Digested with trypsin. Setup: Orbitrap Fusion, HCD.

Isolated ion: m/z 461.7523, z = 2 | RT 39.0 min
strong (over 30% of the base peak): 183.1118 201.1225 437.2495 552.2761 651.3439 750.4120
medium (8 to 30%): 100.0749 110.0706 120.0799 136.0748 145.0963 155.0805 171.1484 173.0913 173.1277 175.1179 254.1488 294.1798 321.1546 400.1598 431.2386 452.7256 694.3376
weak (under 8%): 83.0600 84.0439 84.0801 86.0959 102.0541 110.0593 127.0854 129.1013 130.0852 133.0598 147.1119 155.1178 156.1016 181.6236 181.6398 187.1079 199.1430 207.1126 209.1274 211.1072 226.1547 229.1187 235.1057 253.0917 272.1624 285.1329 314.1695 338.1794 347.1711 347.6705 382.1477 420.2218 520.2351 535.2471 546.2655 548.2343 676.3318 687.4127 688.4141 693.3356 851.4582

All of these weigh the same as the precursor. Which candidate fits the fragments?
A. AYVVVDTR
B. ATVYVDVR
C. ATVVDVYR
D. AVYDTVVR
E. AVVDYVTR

Candidate C. Counting the matched b and y ions gives 3 for A, 6 for B, 9 for C, 2 for D and 2 for E.

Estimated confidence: high, 99%
Explained peaks: {"136.0748": "imm. Y", "145.0963": "a2", "155.0805": "b2-H2O", "171.1484": "int. VV-CO", "173.0913": "b2", "173.1277": "int. TV-CO", "175.1179": "y1", "183.1118": "int. TV-H2O", "199.1430": "int. VV", "201.1225": "int. TV", "254.1488": "b3-H2O", "272.1624": "b3", "314.1695": "int. VVD", "321.1546": "y2-NH3", "338.1794": "y2", "420.2218": "y3-NH3", "437.2495": "y3", "535.2471": "y4-NH3", "552.2761": "y4", "651.3439": "y5", "750.4120": "y6", "851.4582": "y7"}